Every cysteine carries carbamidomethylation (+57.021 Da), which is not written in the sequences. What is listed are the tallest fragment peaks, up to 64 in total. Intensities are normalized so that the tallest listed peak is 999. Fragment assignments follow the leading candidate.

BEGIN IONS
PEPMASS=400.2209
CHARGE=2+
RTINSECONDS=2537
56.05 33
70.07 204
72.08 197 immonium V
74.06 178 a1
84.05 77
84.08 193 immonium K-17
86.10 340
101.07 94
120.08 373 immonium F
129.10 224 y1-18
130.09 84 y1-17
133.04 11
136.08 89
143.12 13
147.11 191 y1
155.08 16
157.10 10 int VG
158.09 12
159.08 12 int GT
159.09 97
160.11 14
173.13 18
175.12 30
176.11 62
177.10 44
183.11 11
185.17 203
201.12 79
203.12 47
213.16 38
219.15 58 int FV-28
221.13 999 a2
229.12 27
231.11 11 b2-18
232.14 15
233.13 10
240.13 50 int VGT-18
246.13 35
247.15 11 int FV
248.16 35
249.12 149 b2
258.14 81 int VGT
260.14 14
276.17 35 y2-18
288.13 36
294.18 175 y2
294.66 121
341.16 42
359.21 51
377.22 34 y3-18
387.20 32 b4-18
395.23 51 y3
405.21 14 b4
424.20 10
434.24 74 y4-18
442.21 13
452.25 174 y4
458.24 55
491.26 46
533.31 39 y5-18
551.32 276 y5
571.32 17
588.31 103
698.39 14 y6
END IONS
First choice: TFVGTFK (0.99)
Modified residues: none; Formula: C39H58N8O10; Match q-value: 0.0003; From protein: Sm protein B (DPMN_170371, A0A9D4DXQ6); Order taken from the database: none

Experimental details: Organism(s): Dreissena polymorpha. Cleaved with trypsin. Spectra were acquired on Q Exactive.